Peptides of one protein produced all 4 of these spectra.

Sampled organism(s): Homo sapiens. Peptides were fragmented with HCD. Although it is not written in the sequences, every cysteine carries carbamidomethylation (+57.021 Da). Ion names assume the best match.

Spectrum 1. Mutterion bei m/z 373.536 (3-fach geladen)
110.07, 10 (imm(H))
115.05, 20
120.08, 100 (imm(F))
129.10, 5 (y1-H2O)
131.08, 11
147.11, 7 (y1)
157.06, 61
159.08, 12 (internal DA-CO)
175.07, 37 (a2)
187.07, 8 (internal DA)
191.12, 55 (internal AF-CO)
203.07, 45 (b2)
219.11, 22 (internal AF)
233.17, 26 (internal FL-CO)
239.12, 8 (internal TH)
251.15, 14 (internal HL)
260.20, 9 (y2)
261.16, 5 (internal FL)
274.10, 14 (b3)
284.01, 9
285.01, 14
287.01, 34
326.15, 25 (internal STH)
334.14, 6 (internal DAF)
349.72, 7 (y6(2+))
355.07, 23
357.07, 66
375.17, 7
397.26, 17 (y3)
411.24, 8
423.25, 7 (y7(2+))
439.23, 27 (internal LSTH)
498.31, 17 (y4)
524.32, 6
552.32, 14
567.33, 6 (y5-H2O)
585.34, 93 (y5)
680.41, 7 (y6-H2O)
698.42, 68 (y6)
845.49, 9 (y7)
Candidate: SDAFLSTHLK, 99%

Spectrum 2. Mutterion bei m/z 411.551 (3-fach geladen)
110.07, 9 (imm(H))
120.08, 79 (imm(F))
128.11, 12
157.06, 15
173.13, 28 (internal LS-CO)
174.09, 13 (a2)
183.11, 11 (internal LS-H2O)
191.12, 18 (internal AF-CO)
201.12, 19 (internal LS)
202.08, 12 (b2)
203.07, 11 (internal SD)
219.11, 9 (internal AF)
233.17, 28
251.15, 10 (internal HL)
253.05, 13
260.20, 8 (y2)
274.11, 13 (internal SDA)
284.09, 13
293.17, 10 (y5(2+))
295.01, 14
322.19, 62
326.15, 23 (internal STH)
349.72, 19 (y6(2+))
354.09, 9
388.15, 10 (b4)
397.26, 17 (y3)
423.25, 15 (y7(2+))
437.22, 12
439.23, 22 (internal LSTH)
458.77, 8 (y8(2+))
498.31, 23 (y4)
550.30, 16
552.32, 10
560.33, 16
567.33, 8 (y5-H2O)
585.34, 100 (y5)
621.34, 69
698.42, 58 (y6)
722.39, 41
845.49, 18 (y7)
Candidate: NSDAFLSTHLK, 99%

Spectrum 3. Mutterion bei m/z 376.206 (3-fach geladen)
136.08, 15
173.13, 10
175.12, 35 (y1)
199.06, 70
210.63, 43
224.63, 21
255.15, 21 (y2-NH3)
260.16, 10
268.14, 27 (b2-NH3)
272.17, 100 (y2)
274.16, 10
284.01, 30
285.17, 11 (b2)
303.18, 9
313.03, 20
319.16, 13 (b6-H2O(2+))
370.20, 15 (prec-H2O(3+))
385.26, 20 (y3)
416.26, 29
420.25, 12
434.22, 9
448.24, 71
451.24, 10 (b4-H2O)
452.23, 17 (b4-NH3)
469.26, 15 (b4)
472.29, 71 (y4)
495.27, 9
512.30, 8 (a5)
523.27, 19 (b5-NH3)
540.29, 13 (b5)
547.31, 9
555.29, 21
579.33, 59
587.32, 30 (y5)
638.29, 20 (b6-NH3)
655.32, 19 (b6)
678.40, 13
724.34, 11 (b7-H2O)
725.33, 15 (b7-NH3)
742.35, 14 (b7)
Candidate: QRPSADSLPR, 99%
Likely co-fragmented peptide: GRPHVYLQR (3+), giving y2 303.18, y3 416.26, b4 448.24, b5 547.31, y4 579.33, y5 678.40

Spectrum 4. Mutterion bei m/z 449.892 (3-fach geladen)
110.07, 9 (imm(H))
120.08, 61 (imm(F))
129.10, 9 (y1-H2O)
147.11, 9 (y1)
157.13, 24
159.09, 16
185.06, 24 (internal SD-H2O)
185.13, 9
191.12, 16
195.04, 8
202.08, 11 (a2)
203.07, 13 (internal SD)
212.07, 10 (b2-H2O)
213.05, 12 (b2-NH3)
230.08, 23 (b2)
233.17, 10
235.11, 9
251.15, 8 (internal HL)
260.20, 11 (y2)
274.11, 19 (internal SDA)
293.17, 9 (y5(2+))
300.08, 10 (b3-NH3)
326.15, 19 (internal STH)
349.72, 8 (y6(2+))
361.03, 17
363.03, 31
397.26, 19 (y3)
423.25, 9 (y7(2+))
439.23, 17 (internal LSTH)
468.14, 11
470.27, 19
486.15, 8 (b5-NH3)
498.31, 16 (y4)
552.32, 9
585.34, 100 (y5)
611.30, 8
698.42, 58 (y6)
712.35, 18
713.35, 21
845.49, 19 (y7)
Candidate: DNSDAFLSTHLK, 99%

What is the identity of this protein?
C3a anaphylatoxin chemotactic receptor (C3AR1, Q16581).

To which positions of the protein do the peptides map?
QRPSADSLPR (235-244), DNSDAFLSTHLK (284-295), NSDAFLSTHLK (285-295), SDAFLSTHLK (286-295).

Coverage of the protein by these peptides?
The protein has 482 residues and they cover 22 of them (5%).